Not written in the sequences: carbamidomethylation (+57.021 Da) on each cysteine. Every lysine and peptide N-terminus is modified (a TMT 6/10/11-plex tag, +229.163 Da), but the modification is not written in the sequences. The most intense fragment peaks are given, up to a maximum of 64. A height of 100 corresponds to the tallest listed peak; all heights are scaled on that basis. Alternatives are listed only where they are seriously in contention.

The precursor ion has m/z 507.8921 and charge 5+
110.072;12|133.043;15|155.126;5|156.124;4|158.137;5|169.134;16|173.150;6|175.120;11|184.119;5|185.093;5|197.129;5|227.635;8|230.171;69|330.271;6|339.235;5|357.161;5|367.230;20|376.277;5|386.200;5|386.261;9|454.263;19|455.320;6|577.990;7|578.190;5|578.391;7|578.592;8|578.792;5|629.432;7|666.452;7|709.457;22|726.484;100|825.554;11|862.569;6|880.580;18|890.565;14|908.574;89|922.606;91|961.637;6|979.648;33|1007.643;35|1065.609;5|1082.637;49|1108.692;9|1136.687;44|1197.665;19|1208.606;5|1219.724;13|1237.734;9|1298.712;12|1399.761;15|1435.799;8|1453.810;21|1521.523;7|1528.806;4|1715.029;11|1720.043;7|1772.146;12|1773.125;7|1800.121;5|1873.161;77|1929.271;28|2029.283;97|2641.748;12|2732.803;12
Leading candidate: HSPKVETTDCPVPPKR (confidence 0.99)
Explained intensity: 69% | Cleavages seen: 13 of 15 | Species: Homo sapiens | Precursor neutral mass: 2534.424 Da | Residues whose order the peaks leave open: P3-K4, P14-K15
Peak assignments: 175.120: y1, 629.432: y3, 726.484: y4, 825.554: y5, 922.606: y6, 1082.637: y7, 1197.665: y8, 1298.712: y9, 1399.761: y10, 1528.806: y11, 367.230: b1, 184.119: b1^2+, 454.263: b2, 227.635: b2^2+, 908.574: b4, 1007.643: b5, 1136.687: b6, 1237.734: b7, 1453.810: b9, 709.457: y4-NH3, 1065.609: y7-NH3, 890.565: b4-H2O, 1219.724: b7-H2O, 1435.799: b9-H2O, 339.235: a1, 880.580: a4, 979.648: a5, 1108.692: a6, 169.134: int(PV-CO), 185.093: int(SP), 197.129: int(PV), 357.161: int(CPV), 455.320: int(PK), 110.072: imm. H, 133.043: imm. C(cam), 230.171: cleaved tag

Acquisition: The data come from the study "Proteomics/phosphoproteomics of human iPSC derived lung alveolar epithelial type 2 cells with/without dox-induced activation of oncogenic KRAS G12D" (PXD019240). Sample species: Homo sapiens. Experimental condition: strain: iPSC line with NKX2-1 GFP and SFTPC tdTomato reporters; material: iPSC-derived alveolar epithelial type 2 cells; genotype: doxycycline-inducible KRAS G12D in AAVS1; extract: whole proteome; tmt mix: doxycycline vs vehicle. Digestion: trypsin. The mass spectrometer was Q Exactive HF-X. Note that fragments of known charge are reported as if singly charged.